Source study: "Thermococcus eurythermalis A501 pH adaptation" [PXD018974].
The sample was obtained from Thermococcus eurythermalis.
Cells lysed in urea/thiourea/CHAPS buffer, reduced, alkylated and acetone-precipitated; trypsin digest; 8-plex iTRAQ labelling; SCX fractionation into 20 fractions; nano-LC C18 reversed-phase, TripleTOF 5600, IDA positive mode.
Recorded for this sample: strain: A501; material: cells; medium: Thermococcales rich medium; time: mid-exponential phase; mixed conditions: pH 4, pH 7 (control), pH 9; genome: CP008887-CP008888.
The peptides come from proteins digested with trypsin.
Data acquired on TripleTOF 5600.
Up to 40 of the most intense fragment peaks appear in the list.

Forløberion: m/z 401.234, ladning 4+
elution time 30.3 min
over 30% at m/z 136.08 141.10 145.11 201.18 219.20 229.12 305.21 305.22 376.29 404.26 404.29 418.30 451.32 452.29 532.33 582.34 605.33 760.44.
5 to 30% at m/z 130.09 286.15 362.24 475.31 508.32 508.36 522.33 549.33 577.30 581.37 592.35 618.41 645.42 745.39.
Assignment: [iTRAQ8plex]-VAGLDPYMK[iTRAQ8plex] - 99%
Modified residues: an iTRAQ 8-plex tag on the N-terminus and an iTRAQ 8-plex tag on K9; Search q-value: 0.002; Taxon: Thermococcus eurythermalis; Precursor neutral mass: 1600.907 Da; Stretches of unproven order: none
Identified fragments:
Imm-Y	136.08
a_1	376.29
b_1	404.29
y_1	451.32
b_2	475.31
b_3	532.33
y_2	582.34
b_4	645.42
y_3	745.39
b_5	760.44